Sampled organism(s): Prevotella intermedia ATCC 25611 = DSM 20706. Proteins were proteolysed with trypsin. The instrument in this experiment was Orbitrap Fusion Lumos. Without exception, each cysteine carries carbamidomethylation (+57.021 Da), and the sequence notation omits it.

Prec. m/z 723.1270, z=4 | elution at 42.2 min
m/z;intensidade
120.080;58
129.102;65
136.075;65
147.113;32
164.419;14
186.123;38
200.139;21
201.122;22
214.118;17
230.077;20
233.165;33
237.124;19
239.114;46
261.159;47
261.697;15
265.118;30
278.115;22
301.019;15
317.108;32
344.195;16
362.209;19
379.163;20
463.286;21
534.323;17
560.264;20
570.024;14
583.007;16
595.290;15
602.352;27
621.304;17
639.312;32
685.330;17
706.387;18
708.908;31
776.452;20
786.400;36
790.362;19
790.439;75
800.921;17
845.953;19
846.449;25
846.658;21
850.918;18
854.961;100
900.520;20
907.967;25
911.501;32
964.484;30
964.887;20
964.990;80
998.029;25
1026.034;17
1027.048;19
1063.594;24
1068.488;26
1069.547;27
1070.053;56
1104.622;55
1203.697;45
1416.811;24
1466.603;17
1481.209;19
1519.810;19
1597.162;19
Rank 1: LFTYNISGGDIEYNVVAEKEIASTKK (99%)
Calculated mass: 2888.4808 Da
Mass error: -0.6 ppm
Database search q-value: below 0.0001
Stretches of unproven order: L1-F2, Y4-N5, G8-D10, N14-V15, A17-K19, E20-I21, S23-K25
Ion assignments:
- immonium F, 120.080
- y(1)-18, 129.102
- immonium Y, 136.075
- y(1), 147.113
- int. NV-28, 186.123
- int. IS, 201.122
- int. NV, 214.118
- int. GGD, 230.077
- a(2), 233.165
- int. TY-28, 237.124
- b(2), 261.159
- int. TY, 265.118
- int. YN, 278.115
- int. SGGD, 317.108
- b(3)-18, 344.195
- b(3), 362.209
- int. TYN, 379.163
- y(4), 463.286
- y(5), 534.323
- y(11)(2+), 602.352
- b(5)-18, 621.304
- b(5), 639.312
- y(13)(2+), 708.908
- y(7), 776.452
- y(14)(2+), 790.439
- y(15)-18(2+), 845.953
- y(15)-17(2+), 846.449
- y(15)(2+), 854.961
- y(16)(2+), 911.501
- y(19)(2+), 1026.034
- b(10), 1068.488
- y(20)(2+), 1069.547
- y(20)(2+)+i, 1070.053
- y(10), 1104.622
- y(11), 1203.697
- y(13), 1416.811